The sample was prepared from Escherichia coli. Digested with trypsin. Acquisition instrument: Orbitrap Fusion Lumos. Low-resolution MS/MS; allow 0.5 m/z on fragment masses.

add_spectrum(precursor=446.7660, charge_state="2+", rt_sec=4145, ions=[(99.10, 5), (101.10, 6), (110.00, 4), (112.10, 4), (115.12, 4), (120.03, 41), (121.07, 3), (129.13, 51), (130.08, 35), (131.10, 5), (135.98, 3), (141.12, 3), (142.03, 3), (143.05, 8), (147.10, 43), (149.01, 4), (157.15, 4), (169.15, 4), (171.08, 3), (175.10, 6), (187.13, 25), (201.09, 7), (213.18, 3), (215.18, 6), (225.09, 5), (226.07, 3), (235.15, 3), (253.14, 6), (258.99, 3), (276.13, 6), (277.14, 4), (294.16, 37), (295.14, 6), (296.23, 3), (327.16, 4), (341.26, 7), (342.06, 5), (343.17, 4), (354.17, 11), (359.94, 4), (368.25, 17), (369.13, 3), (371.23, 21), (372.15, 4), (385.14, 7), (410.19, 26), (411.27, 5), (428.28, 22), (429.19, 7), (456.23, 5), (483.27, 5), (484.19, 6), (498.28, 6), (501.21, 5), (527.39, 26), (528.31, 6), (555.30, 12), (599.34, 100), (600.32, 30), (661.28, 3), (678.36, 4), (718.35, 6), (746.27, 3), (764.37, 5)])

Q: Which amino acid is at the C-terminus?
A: K (lysine).

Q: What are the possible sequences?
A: TLRLDFK
Estimated probability: 98%

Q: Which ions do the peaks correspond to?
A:
599.34 b5
129.13 y1-H2O
147.10 y1
120.03 immonium F
294.16 y2
600.32 b5 M+1
187.13 a2
371.23 b3
354.17 b3-NH3
276.13 y2-H2O
215.18 b2
372.15 b3 M+1
678.36 y5

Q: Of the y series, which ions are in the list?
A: y1, y2 and y5.